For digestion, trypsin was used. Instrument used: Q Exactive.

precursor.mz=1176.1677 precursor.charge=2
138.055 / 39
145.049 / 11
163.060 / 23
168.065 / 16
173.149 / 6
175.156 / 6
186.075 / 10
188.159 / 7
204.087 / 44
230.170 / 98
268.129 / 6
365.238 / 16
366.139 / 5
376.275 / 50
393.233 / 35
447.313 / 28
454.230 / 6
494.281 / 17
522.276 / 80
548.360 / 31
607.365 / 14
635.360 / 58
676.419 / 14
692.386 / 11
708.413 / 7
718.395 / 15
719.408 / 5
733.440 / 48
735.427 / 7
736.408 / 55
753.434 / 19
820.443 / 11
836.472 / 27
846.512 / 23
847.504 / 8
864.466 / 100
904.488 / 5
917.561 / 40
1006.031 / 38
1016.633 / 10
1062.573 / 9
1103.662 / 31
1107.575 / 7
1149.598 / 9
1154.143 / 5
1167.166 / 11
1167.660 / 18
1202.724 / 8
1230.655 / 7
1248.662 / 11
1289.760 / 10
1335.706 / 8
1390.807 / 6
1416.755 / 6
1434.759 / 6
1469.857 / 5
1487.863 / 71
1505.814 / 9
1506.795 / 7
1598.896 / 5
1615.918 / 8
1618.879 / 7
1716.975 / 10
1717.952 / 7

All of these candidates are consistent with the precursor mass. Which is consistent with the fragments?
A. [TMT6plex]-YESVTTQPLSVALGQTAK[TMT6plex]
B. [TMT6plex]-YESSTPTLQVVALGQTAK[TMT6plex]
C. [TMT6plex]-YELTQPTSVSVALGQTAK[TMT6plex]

Answer: C
Per candidate, the matched b and y ions number 16 for A, 14 for B and 26 for C.

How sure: very high
Peaks accounted for:
- b5, 864.466
- cleaved tag, 230.170
- b2, 522.276
- y13, 1487.863
- b3, 635.360
- b4, 736.408
- y1, 376.275
- y5, 733.440
- y7, 917.561
- b1, 393.233
- y3, 548.360
- y9, 1103.662
- y2, 447.313
- a5, 836.472
- precursor-NH3^2, 1167.660
- a2, 494.281
- a1, 365.238
- b4-H2O, 718.395
- a3, 607.365
- y4, 676.419
- precursor-H2O^2, 1167.166
- b9, 1248.662
- y8, 1016.633
- y11, 1289.760
- y15, 1716.975
- b8, 1149.598
- b12, 1505.814
- b7, 1062.573
- b10, 1335.706
- y10, 1202.724
- y14, 1615.918
- a4, 708.413
- b13, 1618.879
- y13-H2O^2, 735.427
- b9-H2O, 1230.655
- y12, 1390.807
- b11-H2O, 1416.755
- b11, 1434.759
- y14-NH3, 1598.896
- y13-H2O, 1469.857